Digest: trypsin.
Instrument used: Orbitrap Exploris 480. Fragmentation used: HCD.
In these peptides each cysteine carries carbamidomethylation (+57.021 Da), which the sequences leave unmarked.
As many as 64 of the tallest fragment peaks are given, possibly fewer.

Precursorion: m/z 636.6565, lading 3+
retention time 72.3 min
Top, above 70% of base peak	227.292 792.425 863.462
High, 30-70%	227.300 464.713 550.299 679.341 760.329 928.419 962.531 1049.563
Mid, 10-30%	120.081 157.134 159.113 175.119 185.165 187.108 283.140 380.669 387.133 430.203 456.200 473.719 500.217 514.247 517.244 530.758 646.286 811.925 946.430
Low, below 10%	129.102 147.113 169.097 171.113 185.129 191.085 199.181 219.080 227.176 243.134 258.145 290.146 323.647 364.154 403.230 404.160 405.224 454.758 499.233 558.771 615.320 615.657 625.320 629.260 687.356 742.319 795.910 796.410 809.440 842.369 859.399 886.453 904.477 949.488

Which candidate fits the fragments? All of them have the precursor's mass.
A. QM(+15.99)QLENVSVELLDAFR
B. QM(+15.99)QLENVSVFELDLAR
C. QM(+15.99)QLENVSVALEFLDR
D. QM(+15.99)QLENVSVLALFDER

Best fit: C
Match counts for b and y ions: 10 for A, 10 for B, 15 for C and 11 for D.

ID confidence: 0.99
Fragment matches: y7 863.462; y6 792.425; y5 679.341; y4 550.299; b6 760.329; b8-H2O 928.419; y9 1049.563; y8 962.531; b5 646.286; y1 175.119; imm. F 120.081; b8 946.430; b3-NH3 387.133; b4 517.244; AL-CO internal 157.134; b4-NH3 500.217; VS-CO internal 159.113; VS internal 187.108; b6-H2O 742.319; parent-CH4SO 3+ M+1 615.657; VA internal 171.113; b7-NH3 842.369; y3 403.230; y2 290.146; AL internal 185.129; parent-CH4SO 3+ 615.320; LE internal 243.134; b7 859.399; b3 404.160; b4-H2O 499.233; y12-H2O 2+ 687.356; b5-NH3 629.260; SVA internal 258.145; VS-H2O internal 169.097